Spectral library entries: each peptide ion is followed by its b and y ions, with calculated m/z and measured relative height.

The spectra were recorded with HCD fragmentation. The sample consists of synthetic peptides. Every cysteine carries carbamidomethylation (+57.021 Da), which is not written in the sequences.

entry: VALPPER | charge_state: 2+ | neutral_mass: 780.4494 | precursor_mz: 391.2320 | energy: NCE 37
       m/z       相対強度         帰属
  171.1128         53         b2
  175.1190         49         y1
  249.6372         28      y4 2+
  304.1616          5         y2
  401.2143         66         y3
  498.2671        100         y4
  611.3511         18         y5
  682.3882         19         y6

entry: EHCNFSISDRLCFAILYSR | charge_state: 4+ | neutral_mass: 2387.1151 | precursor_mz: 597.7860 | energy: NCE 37
       m/z       相対強度         帰属
  175.1190         58         y1
  262.1510         21         y2
  267.1088         36         b2
  425.2143         75         y3
  427.1394         17         b3
  538.2984        100         y4
  541.1824         11         b4
  649.8555         12     y10 2+
  651.3824         57         y5
  688.2508         15         b5
  707.3690         19     y11 2+
  750.8850         52     y12 2+
  760.3245         16     b12 2+
  775.2828         12         b6
  807.4271         31     y13 2+
  850.9431         10     y14 2+
  869.4880          9         y7

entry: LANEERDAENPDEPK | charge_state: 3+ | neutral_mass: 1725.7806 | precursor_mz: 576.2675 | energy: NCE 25
       m/z       相対強度         帰属
  185.1284         19         b2
  244.1656          7         y2
  293.1476          5      y5 2+
  299.1714          2         b3
  350.1690          2      y6 2+
  373.2082          2         y3
  414.6903          1      y7 2+
  428.2140          1         b4
  450.2089          2      y8 2+
  514.7358          5      b9 2+
  571.7573          4     b10 2+
  585.2878         13         y5
  585.7729          3     y10 2+
  650.2942          9     y11 2+
  699.3308          7         y6
  714.8155          9     y12 2+
  742.3184          1     b13 2+
  771.8370        100     y13 2+
  807.3555         45     y14 2+
  828.3734          3         y7
  899.4105          2         y8
 1028.4644          3         b9
 1142.5072          2        b10

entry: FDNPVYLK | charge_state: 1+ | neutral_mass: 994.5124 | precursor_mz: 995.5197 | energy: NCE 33
       m/z       相対強度         帰属
  147.1128         26         y1
  260.1969         18         y2
  263.1026         23         b2
  377.1456        100         b3
  423.2602         90         y3
  474.1983         74         b4
  522.3286          7         y4
  573.2667         59         b5
  619.3813         76         y5
  733.4243         35         y6
  736.3301         34         b6
  848.4512          4         y7
  849.4141         10         b7

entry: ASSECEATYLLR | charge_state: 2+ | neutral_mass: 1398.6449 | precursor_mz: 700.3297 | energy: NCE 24
       m/z       相対強度         帰属
  159.0764         16         b2
  175.1190         29         y1
  246.1084          4         b3
  288.2030         32         y2
  375.1510         19         b4
  401.2871         37         y3
  513.2579         48      y8 2+
  535.1817         12         b5
  564.3504         47         y4
  577.7792         15      y9 2+
  621.2952         54     y10 2+
  664.2243         15         b6
  664.8112         20     y11 2+
  665.3981         65         y5
  735.2614         10         b7
  736.4352         81         y6
  836.3091          7         b8
  865.4778         71         y7
  999.3724          4         b9
 1025.5084        100         y8
 1112.4564          5        b10
 1154.5510         20         y9
 1225.5405          4        b11
 1241.5830         20        y10
 1328.6151          1        y11

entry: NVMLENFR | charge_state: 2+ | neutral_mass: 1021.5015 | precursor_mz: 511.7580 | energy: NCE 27
       m/z       相対強度         帰属
  175.1190          2         y1
  214.1186         28         b2
  345.1591          8         b3
  405.2024          3      y6 2+
  436.2303          6         y3
  565.2729         16         y4
  678.3569         33         y5
  809.3975        100         y6

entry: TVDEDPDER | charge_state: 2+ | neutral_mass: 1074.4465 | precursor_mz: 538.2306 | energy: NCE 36
       m/z       相対強度         帰属
  175.1190         15         y1
  201.1234         19         b2
  304.1616         85         y2
  316.1503          5         b3
  419.1885          2         y3
  516.2413        100         y4
  631.2682          9         y5
  760.3108         14         y6
  875.3377         55         y7
  974.4061          2         y8

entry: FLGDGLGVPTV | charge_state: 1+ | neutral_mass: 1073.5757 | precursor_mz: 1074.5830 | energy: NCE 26
       m/z       相対強度         帰属
  261.1598          2         b2
  316.1867         31         y3
  318.1812          2         b3
  415.2551          5         y4
  433.2082         14         b4
  472.2766          1         y5
  490.2296          5         b5
  603.3137         11         b6
  660.3351         23         b7
  759.4036        100         b8
  814.4305          2         y9
  856.4564          2         b9
  957.5040          3        b10